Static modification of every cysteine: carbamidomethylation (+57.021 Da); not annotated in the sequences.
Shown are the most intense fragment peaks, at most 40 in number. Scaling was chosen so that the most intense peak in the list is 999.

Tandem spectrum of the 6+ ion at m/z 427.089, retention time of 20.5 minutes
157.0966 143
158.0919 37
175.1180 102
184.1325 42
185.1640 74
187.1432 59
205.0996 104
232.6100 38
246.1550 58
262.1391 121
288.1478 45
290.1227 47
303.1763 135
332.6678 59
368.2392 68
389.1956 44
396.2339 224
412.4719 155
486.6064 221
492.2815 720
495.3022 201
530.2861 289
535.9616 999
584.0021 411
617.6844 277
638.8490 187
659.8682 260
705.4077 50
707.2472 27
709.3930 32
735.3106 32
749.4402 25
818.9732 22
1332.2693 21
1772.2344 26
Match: RPAAVVITPSRPVNPPRPVVAHAR
Assignment confidence: 90%
Monoisotopic mass: 2556.4877 Da
Matched intensity: 27%
Bond coverage: 8 of 23
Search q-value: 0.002
Neutral mass: 2556.490 Da
Order not fixed by the main ion series: R1-A4, V6-I7, P9-R11, P12-R17, P18-H22
What each peak is: 584.0021 y16+++, 617.6844 y17+++, 396.2339 b4, 495.3022 b5, 175.1180 y1, 368.2392 a4, 246.1550 y2, 705.4077 y13++, 158.0919 y1-NH3, 749.4402 y7

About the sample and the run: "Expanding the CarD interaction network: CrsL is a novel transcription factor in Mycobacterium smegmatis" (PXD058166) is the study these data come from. Derived from Mycolicibacterium smegmatis. Sample conditions: material: cells; genotype: ApeB-FLAG; treatment: anhydrotetracycline induction; dose: 10 ng/mL anhydrotetracycline; time: stationary phase (24 h); medium: Middlebrook 7H9 with 0.2% glycerol and 0.05% Tween 80; extract: anti-FLAG immunoprecipitation eluate. Enzyme: trypsin. These are HCD spectra acquired on Orbitrap Fusion Lumos.